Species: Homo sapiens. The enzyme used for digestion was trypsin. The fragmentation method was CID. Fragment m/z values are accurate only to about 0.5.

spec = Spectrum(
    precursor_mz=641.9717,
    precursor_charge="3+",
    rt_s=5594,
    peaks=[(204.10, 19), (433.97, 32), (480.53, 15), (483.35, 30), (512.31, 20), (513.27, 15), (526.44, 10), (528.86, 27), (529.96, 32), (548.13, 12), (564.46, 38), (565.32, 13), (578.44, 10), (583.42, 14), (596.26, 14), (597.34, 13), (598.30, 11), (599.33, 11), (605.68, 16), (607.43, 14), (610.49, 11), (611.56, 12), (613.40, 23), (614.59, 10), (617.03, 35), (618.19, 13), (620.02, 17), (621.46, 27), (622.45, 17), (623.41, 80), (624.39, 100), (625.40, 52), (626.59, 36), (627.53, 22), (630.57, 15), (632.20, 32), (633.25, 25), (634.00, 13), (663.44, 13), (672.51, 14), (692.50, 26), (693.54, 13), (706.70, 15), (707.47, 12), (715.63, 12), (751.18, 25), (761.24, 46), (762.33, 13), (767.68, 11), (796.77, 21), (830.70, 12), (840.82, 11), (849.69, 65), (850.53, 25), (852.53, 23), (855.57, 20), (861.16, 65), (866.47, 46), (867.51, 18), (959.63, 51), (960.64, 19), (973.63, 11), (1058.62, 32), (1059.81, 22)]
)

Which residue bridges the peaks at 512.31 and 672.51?
Taking the difference yields 160.20, in agreement with cysteine (C) with carbamidomethylation, residue mass 160.03.

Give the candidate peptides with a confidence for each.
LLATLC(cam)SAEVC(pam)QC(cam)AEGK, highly likely

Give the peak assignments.
204.10  y2
433.97  y7^2+
480.53  b9^2+
483.35  y8^2+
512.31  b5
529.96  b10^2+
548.13  y9^2+
564.46  y5
565.32  y5 13C
583.42  y10^2+
617.03  b11^2+
672.51  b6
692.50  y6
693.54  y6 13C
761.24  b13^2+
796.77  b14^2+
830.70  b8
849.69  y15^2+
861.16  b15^2+
866.47  y7
867.51  y7 13C
959.63  b9
960.64  b9 13C
1058.62  b10
1059.81  b10 13C

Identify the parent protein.
Complement C4-A (C4A, P0C0L4), residues 1578 to 1594; number of other genes with the same peptide: 1.

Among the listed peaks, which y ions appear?
y2, y5, y6, y7, y8, y9, y10 and y15.

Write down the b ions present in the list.
b5, b6, b8, b9, b10, b11, b13, b14 and b15.

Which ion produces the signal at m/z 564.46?
m/z 564.46 represents y5, namely the last 5 residues (CAEGK), charge 1+.